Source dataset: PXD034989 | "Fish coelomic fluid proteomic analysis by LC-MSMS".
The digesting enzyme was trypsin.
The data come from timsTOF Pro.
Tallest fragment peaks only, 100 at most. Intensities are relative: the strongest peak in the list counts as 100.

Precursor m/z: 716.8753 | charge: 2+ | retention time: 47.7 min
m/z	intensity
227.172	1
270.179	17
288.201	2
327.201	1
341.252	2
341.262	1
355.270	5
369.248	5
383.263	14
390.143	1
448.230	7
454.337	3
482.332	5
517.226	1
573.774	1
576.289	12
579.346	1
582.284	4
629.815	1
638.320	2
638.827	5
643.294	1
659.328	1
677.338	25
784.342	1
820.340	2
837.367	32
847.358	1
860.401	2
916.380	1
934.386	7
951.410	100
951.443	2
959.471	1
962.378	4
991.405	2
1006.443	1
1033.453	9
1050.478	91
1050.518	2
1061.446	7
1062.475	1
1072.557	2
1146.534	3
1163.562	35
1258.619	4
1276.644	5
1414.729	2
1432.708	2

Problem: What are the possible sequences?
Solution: GVIIVNC[Carbamidomethyl]TQC[Carbamidomethyl]LR
Probability correct: 0.99
Other possibilities: none

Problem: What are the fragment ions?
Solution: 288.201 y2+, 448.230 y3+, 576.289 y4+, 677.338 y5+, 837.367 y6+, 951.410 y7+, 1050.478 y8+, 1163.562 y9+, 582.284 y9++, 1276.644 y10+, 638.827 y10++, 270.179 b3+, 383.263 b4+, 482.332 b5+, 1258.619 b11+, 659.328 y5-H2O+, 820.340 y6-NH3+, 934.386 y7-NH3+, 1033.453 y8-NH3+, 517.226 y8-NH3++, 1146.534 y9-NH3+, 573.774 y9-NH3++, 629.815 y10-H2O++, 579.346 b6-NH3+, 355.270 a4+, 454.337 a5+, 227.172 int. II, 327.201 int. IVN, 390.143 int. C[Carbamidomethyl]TQ

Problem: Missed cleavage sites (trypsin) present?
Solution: No, none.

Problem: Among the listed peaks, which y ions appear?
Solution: y2, y3, y4, y5, y6, y7, y8, y9 and y10.

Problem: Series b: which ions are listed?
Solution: b3, b4, b5 and b11.

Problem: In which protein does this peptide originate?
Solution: asparaginase (LOC110497882, A0A8C7NYN1, Oncorhynchus mykiss), residues 378 to 389 (shared; other genes: 6).